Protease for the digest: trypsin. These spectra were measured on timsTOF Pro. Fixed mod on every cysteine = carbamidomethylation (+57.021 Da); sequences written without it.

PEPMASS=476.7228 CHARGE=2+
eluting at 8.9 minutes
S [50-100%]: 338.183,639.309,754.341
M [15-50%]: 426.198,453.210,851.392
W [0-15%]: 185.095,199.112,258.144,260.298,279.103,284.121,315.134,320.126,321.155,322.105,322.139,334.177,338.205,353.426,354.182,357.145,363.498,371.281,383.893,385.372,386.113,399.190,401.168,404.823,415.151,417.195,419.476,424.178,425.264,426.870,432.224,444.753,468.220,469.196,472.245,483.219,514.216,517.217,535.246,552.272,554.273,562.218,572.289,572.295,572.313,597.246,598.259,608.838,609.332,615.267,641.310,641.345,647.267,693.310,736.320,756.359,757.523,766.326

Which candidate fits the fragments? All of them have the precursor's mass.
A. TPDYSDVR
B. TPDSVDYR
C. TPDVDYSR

Option B. Count the b and y ions that match: 5 for A, 10 for B and 5 for C.

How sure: firm
Identified fragments:
| m/z | ion |
|---|---|
| 199.112 | b2 |
| 321.155 | y2-17 |
| 338.183 | y2 |
| 399.190 | internal-PDSV |
| 401.168 | b4 |
| 417.195 | y7-18(2+) |
| 426.198 | y7(2+) |
| 453.210 | y3 |
| 514.216 | internal-PDSVD |
| 535.246 | y4-17 |
| 552.272 | y4 |
| 597.246 | b6-18 |
| 615.267 | b6 |
| 639.309 | y5 |
| 736.320 | y6-18 |
| 754.341 | y6 |
| 851.392 | y7 |